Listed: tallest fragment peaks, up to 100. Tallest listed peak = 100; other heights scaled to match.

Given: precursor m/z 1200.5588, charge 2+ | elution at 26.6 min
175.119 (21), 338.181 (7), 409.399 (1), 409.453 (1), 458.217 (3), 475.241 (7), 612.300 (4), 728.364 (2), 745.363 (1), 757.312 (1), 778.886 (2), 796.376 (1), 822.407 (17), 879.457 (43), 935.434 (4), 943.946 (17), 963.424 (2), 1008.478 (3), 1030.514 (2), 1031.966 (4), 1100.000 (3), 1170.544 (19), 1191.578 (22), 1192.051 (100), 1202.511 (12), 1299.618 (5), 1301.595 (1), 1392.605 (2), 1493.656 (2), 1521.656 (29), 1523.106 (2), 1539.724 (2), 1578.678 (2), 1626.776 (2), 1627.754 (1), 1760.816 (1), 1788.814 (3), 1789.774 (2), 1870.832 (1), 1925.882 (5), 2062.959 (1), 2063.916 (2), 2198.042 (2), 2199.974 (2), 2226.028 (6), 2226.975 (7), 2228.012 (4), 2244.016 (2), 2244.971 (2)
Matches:
1) ANQAENESTRQYEGPLHHYR - 99%
Modifications: none
Chemical formula: C101H150N34O35
Error: +1.2 ppm
Intensity explained: 77%
Bond coverage: 13 of 19
Protein match: Nuclear receptor corepressor 1 (Ncor1, Q60974)
Position in protein: 2015-2034
Protein's organism: Mus musculus
Neutral mass: 2399.103 Da
Order not fixed by the main ion series: A1-A4, N6-E7, Q11-Y12, P15-L16
Peak assignments: 1192.051 -> parent-NH3++ | 879.457 -> y(7)+ | 1521.656 -> b(13)+ | 175.119 -> y(1)+ | 822.407 -> y(13)++ | 943.946 -> y(15)++ | 475.241 -> y(3)+ | 338.181 -> y(2)+ | 2226.028 -> b(19)+ | 1299.618 -> y(10)+ | 1925.882 -> b(17)+ | 1031.966 -> b(18)++ | 612.300 -> y(4)+ | 935.434 -> y(15)-NH3++ | 1008.478 -> y(16)++ | 458.217 -> y(3)-NH3+ | 1788.814 -> b(16)+ | 1493.656 -> a(13)+ | 778.886 -> y(12)++ | 1578.678 -> b(14)+ | 1392.605 -> b(12)+ | 728.364 -> y(11)++ | 1626.776 -> y(13)-NH3+ | 1539.724 -> y(12)-NH3+ | 757.312 -> b(7)+ | 2062.959 -> b(18)+ | 1760.816 -> a(16)+

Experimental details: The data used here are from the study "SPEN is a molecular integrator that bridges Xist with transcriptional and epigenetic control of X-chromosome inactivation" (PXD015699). This one is from Mus musculus. The sample: material: nuclear extract; extract: GFP-trap immunoprecipitate. The peptides come from proteins digested with trypsin. The mass spectrometer used was Q Exactive HF-X, with HCD as the fragmentation method.